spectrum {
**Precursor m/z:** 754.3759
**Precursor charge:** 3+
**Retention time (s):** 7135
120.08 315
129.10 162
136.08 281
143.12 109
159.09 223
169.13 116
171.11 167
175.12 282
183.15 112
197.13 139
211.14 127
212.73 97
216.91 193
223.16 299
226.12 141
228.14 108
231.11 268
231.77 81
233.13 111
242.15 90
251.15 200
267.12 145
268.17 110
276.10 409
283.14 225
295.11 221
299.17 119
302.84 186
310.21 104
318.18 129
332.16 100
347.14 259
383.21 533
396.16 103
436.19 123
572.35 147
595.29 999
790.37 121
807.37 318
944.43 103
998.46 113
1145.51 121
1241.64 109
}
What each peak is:
* 175.12 = y1 +R
* 383.21 = y3 +HA
* 595.29 = y5 +PD
* 807.37 = y7 +PD
* 944.43 = y8 +H
* 276.10 = b3 +AGM[Oxidation]
* 347.14 = b4 +A
* 283.14 = b4-CH4SO
* 228.14 = internal AVG
* 242.15 = internal GLA
* 299.17 = internal GLAG
* 318.18 = internal GLF
* 120.08 = F immonium
Possible sequences: {"AGM[Oxidation]AVGLAGLFLEAHPDPDHAR": 0.90}
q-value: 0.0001 | Source protein: 2-dehydro-3-deoxyphosphooctonate aldolase (kdsA, B4EVS0) | Residues the ladder does not order: A1-M3, V5-A14, P16-D17, P18-D19, H20-A21

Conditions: The study covers Candida albicans and Proteus mirabilis HI4320. Recorded for this sample: strain: HI4320; medium: KBM cell culture medium; treatment: none (unconditioned medium); time: 5 h. The proteins underwent trypsin digestion. The spectra were recorded on Q Exactive HF.